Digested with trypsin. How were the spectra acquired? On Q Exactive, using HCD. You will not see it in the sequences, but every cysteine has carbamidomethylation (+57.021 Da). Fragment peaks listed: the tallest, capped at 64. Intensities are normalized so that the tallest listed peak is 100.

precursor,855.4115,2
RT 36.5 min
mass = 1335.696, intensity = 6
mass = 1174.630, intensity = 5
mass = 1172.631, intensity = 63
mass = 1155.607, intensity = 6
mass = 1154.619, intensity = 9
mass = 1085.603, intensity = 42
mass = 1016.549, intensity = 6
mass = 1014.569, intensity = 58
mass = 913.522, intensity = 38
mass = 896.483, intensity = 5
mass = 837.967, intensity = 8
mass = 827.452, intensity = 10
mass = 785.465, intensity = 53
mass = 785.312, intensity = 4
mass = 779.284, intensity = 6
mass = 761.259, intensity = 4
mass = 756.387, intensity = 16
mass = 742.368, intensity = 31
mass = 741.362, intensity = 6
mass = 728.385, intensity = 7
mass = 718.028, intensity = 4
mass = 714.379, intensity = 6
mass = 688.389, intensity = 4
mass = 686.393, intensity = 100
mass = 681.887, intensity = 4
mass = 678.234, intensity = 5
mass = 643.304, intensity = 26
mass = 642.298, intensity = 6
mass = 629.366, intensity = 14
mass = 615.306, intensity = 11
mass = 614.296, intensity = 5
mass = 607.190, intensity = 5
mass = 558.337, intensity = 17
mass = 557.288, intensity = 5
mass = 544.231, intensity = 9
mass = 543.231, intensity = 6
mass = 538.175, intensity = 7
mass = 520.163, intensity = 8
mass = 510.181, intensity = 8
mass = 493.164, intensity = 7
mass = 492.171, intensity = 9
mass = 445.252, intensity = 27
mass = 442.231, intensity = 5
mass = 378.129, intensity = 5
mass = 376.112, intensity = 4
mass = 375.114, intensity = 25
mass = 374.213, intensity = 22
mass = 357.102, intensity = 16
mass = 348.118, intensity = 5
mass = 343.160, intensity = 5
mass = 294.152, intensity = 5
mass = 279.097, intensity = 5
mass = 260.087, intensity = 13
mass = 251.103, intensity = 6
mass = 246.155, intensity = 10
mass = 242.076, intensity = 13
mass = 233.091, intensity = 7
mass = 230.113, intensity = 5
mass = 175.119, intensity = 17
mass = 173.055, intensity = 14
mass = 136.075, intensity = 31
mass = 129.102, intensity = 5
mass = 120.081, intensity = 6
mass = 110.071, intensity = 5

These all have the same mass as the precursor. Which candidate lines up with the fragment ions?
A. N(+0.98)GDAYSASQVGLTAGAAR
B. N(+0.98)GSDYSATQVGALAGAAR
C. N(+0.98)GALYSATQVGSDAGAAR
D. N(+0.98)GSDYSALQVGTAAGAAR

Choice B, N(+0.98)GSDYSATQVGALAGAAR. Matched b and y ions by option: 5 for A, 17 for B, 5 for C and 12 for D.

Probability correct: 0.99
Explained peaks:
y1: 175.119
y2: 246.155
y4: 374.213
y5: 445.252
y6: 558.337
y7: 629.366
y8: 686.393
y9: 785.465
y10: 913.522
y11: 1014.569
y12: 1085.603
y13: 1172.631
y14: 1335.696
b2: 173.055
b3: 260.087
b4: 375.114
b5: 538.175
y10-NH3: 896.483
y13-H2O: 1154.619
y13-NH3: 1155.607
b3-H2O: 242.076
b4-H2O: 357.102
b5-H2O: 520.163
b6-H2O: 607.190
b7-H2O: 678.234
b8-H2O: 779.284
a5: 510.181
int. TQ: 230.113
int. YS-H2O: 233.091
int. YS: 251.103
int. DY: 279.097
Y immonium: 136.075